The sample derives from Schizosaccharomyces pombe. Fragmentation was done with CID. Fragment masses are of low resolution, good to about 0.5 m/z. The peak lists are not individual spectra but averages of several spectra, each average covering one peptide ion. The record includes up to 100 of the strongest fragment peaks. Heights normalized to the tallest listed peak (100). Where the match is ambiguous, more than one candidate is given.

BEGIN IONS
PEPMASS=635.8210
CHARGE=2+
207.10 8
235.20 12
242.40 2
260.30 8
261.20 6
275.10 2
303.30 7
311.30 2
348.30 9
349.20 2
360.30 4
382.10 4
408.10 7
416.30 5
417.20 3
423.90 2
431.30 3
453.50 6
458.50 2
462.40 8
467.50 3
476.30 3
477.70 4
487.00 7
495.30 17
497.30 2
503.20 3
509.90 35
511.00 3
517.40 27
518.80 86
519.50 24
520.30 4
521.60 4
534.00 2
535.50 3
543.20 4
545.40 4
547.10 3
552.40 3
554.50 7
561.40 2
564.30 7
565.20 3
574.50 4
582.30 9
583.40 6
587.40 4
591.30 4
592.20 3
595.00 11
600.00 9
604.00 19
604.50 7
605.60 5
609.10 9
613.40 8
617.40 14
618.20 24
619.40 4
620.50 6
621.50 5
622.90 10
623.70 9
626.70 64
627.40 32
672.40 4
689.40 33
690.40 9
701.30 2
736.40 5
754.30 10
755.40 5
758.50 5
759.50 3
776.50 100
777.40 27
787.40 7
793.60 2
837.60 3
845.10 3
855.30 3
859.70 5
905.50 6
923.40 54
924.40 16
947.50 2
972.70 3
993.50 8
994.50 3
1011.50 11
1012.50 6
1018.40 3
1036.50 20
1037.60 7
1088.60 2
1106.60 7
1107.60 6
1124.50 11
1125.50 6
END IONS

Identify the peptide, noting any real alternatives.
{"YALM(ox)SGDTGVIK": "99%"}

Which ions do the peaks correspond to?
a2 207.10 | b2 235.20 | y2 260.30 | b3 348.30 | y4 416.30 | b4 495.30 | y10-H2O++ 509.90 | y5 517.40 | y10++ 518.80 | b5-H2O 564.30 | b5-H2O isotope 565.20 | b5 582.30 | parent-H2O++ 626.70 | y7-NH3 672.40 | y7 689.40 | y7 isotope 690.40 | b7-H2O 736.40 | b7 754.30 | b7 isotope 755.40 | y8-H2O 758.50 | y8 776.50 | y8 isotope 777.40 | b8 855.30 | y9-H2O 905.50 | y9 923.40 | y9 isotope 924.40 | b10-H2O 993.50 | b10-H2O isotope 994.50 | b10 1011.50 | b10 isotope 1012.50 | y10 1036.50 | y10 isotope 1037.60 | b11-H2O 1106.60 | b11 1124.50 | b11 isotope 1125.50

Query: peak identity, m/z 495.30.
The m/z 495.30 peak is b4, meaning the first 4 residues (YALM), charge 1+.

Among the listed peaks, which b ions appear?
b2, b3, b4, b5, b7, b8, b10 and b11.

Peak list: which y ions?
y2, y4, y5, y7, y8, y9 and y10.